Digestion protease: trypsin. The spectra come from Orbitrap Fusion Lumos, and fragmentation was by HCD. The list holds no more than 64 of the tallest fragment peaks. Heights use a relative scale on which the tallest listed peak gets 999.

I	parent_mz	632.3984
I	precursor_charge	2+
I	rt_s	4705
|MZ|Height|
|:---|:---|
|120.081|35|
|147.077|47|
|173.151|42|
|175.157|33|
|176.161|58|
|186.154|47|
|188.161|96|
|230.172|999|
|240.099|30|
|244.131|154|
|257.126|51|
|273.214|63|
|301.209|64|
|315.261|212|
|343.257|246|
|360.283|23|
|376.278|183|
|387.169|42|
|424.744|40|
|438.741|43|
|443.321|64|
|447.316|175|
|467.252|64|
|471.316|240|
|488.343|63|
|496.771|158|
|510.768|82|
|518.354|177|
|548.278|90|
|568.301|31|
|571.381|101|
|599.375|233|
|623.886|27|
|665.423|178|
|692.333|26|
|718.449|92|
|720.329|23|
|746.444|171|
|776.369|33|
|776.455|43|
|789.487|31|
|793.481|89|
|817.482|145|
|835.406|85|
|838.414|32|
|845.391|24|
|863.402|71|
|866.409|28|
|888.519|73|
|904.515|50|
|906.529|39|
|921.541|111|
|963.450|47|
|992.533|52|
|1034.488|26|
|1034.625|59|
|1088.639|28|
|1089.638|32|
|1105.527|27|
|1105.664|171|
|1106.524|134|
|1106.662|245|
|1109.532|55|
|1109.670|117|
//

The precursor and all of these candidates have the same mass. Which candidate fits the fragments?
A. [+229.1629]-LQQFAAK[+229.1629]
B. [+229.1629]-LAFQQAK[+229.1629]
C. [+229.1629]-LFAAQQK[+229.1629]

A; [+229.1629]-LQQFAAK[+229.1629]. For the b and y ions, the match counts are 12 for A, 6 for B and 4 for C.

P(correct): 0.99
Peak assignments:
120.081  immonium F
230.172  cleaved tag
257.126  internal QQ
315.261  a1
343.257  b1
376.278  y1
443.321  a2
447.316  y2
471.316  b2
518.354  y3
571.381  a3
599.375  b3
623.886  precursor-NH3++
665.423  y4
718.449  a4
746.444  b4
776.455  y5-NH3
789.487  a5
793.481  y5
817.482  b5
888.519  b6
904.515  y6-NH3
921.541  y6